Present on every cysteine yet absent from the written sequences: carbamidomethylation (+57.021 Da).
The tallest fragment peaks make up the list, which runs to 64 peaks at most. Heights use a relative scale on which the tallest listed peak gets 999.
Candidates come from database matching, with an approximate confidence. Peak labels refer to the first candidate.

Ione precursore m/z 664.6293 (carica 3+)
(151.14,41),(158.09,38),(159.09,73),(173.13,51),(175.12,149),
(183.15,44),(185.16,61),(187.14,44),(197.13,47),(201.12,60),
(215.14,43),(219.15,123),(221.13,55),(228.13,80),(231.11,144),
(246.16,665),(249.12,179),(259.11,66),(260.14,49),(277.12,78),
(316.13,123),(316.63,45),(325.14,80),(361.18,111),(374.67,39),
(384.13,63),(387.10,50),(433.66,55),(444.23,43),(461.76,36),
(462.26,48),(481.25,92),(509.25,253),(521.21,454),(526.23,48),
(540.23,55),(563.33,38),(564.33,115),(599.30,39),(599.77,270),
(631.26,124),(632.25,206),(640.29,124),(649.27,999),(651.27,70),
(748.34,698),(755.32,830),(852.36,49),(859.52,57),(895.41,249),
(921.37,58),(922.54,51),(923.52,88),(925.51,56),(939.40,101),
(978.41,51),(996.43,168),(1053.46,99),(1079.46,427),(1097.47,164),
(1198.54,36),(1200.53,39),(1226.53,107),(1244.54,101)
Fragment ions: y5 649.27 | b6 755.32 | y6 748.34 | y2 246.16 | y4 521.21 | b10-H2O 1079.46 | b4 509.25 | y7 895.41 | y5-NH3 632.25 | int(TF) 249.12 | b9 996.43 | b10 1097.47 | y1 175.12 | int(TF-H2O) 231.11 | y5-H2O 631.26 | b5 640.29 | y5-H2O++ 316.13 | y3 361.18 | b11-H2O 1226.53 | b8 939.40 | b11 1244.54 | a4 481.25 | int(VQ) 228.13 | int(HMD) 384.13 | int(TF-CO) 221.13 | b10-H2O++ 540.23 | b9-H2O 978.41 | b7 852.36 | a2 197.13 | y6++ 374.67 | y1-NH3 158.09
Proposed sequence: (pyro)-QLFHMDPSGTFVQCDAR [high, 99%]
Modified residues: cyclisation to pyroglutamate on the N-terminus; Molecular formula: C86H126N24O27S2; Monoisotopic mass: 1990.8666 Da; Matched intensity: 76%; Backbone bonds with an ion: 13 of 16; Protein: Proteasome subunit alpha type-5 (PSMA5, P28066); Organism: Homo sapiens; Measured neutral mass: 1990.866 Da; Residues whose order the peaks leave open: Q1-H4

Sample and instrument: The biological source of the sample is Homo sapiens. Dynamic SILAC proteomics measured protein degradation rates in quiescent human primary fibroblasts that were wild type, ATG5 knockout or ATG7 knockout. Cells were labeled with heavy arginine and lysine for 0 to 6 days to compare basal autophagic flux between genotypes. Sample conditions: strain: HCA2-hTert; material: primary fibroblasts; genotype: ATG5 knockout; treatment: heavy SILAC labeling (13C6 Arg, 13C6 Lys); time: 4 days of labeling; medium: SILAC MEM with 15% dialyzed FBS; setting: confluent quiescent culture; fraction: 6. The fragments were produced by HCD.